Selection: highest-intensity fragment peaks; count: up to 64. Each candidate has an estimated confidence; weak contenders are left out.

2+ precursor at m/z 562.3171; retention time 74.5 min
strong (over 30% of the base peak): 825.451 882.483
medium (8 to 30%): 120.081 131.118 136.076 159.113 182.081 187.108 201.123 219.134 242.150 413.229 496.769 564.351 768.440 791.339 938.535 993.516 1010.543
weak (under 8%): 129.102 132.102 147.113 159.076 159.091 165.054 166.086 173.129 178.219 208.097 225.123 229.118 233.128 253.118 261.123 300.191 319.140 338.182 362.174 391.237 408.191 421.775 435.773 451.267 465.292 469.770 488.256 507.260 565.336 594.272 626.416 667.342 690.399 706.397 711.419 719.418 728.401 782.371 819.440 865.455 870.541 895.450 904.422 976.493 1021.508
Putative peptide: IQNGFLLRY, probability 99%
Modifications: none
Elemental formula: C53H82N14O13
Monoisotopic mass: 1122.6186 Da
Precursor error: +0.9 ppm
Explained intensity: 43%
Bond coverage: 8 of 8
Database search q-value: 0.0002
Protein match: Ankyrin repeat and SOCS box protein 7 (ASB7, Q9H672)
Protein's organism: Homo sapiens
Neutral mass: 1122.620 Da
Order not shown by the fragments: none
Explained peaks: 182.081 (y(1)); 338.182 (y(2)); 451.267 (y(3)); 564.351 (y(4)); 711.419 (y(5)); 768.440 (y(6)); 882.483 (y(7)); 1010.543 (y(8)); 242.150 (b(2)); 865.455 (y(7)-NH3); 993.516 (y(8)-NH3); 225.123 (b(2)-NH3); 319.140 (int. NGF); 120.081 (Imm-F); 136.076 (Imm-Y)
Likely co-fragmented peptide: SVLPYFVATK, 2+, precursor 562.82. Ions: 147.113 (y(1)); 187.108 (b(2)); 300.191 (b(3)); 565.336 (y(5)); 728.401 (y(6)); 825.451 (y(7)); 938.535 (y(8))

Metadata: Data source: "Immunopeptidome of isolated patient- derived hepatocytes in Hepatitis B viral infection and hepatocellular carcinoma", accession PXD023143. Organism of origin: Homo sapiens. Experimental condition: extract: HLA-I bound peptides (immunoprecipitation). Was there a digestion step? No, the peptides were measured without protease treatment. Setup: Orbitrap Fusion Lumos, HCD.